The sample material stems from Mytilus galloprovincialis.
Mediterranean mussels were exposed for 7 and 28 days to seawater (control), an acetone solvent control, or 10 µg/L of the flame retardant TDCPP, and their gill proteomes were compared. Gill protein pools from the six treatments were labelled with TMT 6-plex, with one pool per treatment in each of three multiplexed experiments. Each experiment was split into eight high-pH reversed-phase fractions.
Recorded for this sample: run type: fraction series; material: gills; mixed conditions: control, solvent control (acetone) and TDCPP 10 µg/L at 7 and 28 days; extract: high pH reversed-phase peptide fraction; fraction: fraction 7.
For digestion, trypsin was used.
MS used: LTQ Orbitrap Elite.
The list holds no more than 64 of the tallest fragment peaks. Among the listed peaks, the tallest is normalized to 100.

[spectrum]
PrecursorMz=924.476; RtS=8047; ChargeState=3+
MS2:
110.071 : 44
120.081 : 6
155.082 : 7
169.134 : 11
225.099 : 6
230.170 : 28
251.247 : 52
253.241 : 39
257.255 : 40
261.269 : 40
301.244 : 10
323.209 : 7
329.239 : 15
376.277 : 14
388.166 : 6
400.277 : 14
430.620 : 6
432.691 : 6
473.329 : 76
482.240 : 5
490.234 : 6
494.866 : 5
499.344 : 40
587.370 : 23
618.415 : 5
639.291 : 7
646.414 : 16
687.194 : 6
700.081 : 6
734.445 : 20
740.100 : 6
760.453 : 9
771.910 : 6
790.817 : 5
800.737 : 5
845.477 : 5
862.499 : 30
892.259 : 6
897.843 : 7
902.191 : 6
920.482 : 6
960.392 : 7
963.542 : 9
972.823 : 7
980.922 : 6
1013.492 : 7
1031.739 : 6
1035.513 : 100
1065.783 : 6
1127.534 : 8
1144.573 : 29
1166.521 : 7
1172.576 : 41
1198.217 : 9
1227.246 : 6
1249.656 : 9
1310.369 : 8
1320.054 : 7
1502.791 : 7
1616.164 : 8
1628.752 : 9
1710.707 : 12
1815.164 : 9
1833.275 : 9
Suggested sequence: (tmt)-VAVFNC(cam)DHPGPVQC(cam)VQFNPK(tmt) - 99%
Mods: a TMT 6/10/11-plex tag on the N-terminus, carbamidomethylation on C6, carbamidomethylation on C14 and a TMT 6/10/11-plex tag on K20; Formula: C118[13C]8H193N31[15N]2O33S2; Cleavages seen: 15 of 19
Annotation: {"y1 +K(tmt)": 376.277, "y2 +P": 473.329, "y3 +N": 587.370, "y4 +F": 734.445, "y5 +Q": 862.499, "y8 +QC(cam)V": 1249.656, "y11 +GPV": 1502.791, "b1 +(tmt)-V": 329.239, "b2 +A": 400.277, "b3 +V": 499.344, "b4 +F": 646.414, "b5 +N": 760.453, "b6 +C(cam)": 920.482, "b7 +D": 1035.513, "b8 +H": 1172.576, "y5-NH3": 845.477, "a1": 301.244, "a4": 618.415, "a8": 1144.573, "internal-PG": 155.082, "internal-VQC(cam)": 388.166, "internal-PGPVQC(cam)": 639.291, "imm. H": 110.071, "imm. F": 120.081, "whole tag": 230.170}